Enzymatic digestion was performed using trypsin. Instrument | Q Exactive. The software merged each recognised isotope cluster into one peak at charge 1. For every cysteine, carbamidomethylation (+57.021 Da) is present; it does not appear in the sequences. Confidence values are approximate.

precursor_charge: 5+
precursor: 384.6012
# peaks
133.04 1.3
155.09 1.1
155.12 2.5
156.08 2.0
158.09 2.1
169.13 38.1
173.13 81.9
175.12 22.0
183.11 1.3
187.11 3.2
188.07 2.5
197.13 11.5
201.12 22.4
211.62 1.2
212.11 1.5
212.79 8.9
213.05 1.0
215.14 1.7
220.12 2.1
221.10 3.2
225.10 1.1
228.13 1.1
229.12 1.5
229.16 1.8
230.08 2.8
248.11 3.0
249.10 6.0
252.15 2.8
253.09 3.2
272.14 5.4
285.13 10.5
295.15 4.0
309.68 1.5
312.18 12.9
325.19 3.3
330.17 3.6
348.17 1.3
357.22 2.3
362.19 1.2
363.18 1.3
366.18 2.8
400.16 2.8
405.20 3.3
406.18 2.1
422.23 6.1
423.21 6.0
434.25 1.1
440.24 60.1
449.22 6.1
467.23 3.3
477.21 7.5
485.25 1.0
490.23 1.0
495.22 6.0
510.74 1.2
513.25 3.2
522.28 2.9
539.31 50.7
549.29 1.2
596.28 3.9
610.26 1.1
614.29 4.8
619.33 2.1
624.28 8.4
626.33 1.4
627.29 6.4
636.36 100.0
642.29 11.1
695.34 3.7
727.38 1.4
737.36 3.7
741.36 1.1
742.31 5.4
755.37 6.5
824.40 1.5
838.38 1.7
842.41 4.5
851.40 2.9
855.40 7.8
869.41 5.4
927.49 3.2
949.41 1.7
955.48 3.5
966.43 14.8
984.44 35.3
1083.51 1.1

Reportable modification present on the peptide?
Nope.

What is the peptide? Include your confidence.
TVELDHFLNDVPVQHR
Certainty: confident

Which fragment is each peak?
175.12	y1
312.18	y2
440.24	y3
539.31	y4
636.36	y5
212.79	y5 3+
201.12	b2
330.17	b3
695.34	b6
348.17	b6 2+
842.41	b7
158.09	y1-NH3
295.15	y2-NH3
422.23	y3-H2O
423.21	y3-NH3
212.11	y3-NH3 2+
522.28	y4-NH3
619.33	y5-NH3
183.11	b2-H2O
824.40	b7-H2O
173.13	a2
169.13	internal VP-CO
197.13	internal VP
225.10	internal DH-CO
228.13	internal LN
229.12	internal VE
230.08	internal ND
253.09	internal DH
285.13	internal HF
325.19	internal PVQ
400.16	internal DHF
490.23	internal FLND
495.22	internal ELDH
513.25	internal LDHF

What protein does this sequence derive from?
Gelsolin-like domain-containing protein (NEMVEDRAFT_v1g98476, A7RZ88), residues 113 to 128.

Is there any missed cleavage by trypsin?
No missed sites.

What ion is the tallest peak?
The identity of the m/z 636.36 peak is y5: the last 5 residues (PVQHR), charge 1+.